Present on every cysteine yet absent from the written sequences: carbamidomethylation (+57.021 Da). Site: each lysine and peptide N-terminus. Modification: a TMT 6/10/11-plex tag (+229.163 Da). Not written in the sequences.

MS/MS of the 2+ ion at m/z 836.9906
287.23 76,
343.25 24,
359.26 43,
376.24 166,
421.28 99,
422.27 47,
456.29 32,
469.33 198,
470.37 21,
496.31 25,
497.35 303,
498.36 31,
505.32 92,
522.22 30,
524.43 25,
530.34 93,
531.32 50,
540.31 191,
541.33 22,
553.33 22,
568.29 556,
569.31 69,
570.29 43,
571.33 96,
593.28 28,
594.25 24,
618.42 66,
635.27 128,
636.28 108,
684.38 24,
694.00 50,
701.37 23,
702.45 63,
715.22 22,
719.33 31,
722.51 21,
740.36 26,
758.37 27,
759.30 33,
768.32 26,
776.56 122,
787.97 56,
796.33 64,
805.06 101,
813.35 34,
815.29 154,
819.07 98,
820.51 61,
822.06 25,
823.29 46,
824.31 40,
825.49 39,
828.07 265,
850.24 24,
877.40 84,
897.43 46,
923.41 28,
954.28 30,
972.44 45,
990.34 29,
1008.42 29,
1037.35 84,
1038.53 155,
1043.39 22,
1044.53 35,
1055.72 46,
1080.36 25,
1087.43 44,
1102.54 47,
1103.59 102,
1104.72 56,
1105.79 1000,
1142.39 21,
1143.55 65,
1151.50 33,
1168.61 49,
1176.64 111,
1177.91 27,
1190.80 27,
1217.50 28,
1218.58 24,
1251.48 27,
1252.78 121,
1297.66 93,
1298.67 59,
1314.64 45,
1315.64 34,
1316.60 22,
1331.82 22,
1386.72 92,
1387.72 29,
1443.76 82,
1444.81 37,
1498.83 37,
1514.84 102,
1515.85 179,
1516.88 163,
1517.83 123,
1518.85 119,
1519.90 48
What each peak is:
| m/z | ion |
|---|---|
| 376.24 | y1+ |
| 505.32 | y2+ |
| 618.42 | y3+ |
| 776.56 | y5+ |
| 877.40 | y6+ |
| 1105.79 | y8+ |
| 553.33 | y8++ |
| 1176.64 | y9+ |
| 1386.72 | y11+ |
| 287.23 | b1+ |
| 497.35 | b3+ |
| 568.29 | b4+ |
| 897.43 | b7+ |
| 1055.72 | b9+ |
| 1168.61 | b10+ |
| 1297.66 | b11+ |
| 359.26 | y1-NH3+ |
| 701.37 | y4-H2O+ |
| 702.45 | y4-NH3+ |
| 758.37 | y5-H2O+ |
| 469.33 | a3+ |
| 540.31 | a4+ |
| 828.07 | precursor-H2O++ |
| 498.36 | b3+ M+1 |
| 569.31 | b4+ M+1 |
| 1298.67 | b11+ M+1 |
| 1387.72 | y11+ M+1 |
Candidate: GPLAPMTGTIEK (near certain, 99%)
PTMs: only the fixed ones
Chemical formula: C69[13C]8H131N15[15N]2O21S
Bond coverage: 8 of 11
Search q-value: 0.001
Protein: Methylcrotonoyl-CoA carboxylase subunit alpha, mitochondrial (MCCC1, Q96RQ3)
Neutral mass: 1671.967 Da
Order not shown by the fragments: P2-L3, P5-M6, G8-T9

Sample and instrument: In terms of species, the sample is from Homo sapiens. Sample details: material: cells (streptavidin-enriched proximity-labeled proteins); genotype: doxycycline-inducible AT1R-APEX overexpression; extract: biotin-streptavidin enrichment; method: TMT multiplexed labeling, Orbitrap. Peptides were generated by digestion with trypsin. Spectra were acquired by CID fragmentation. Fragment tolerance: 0.5 m/z.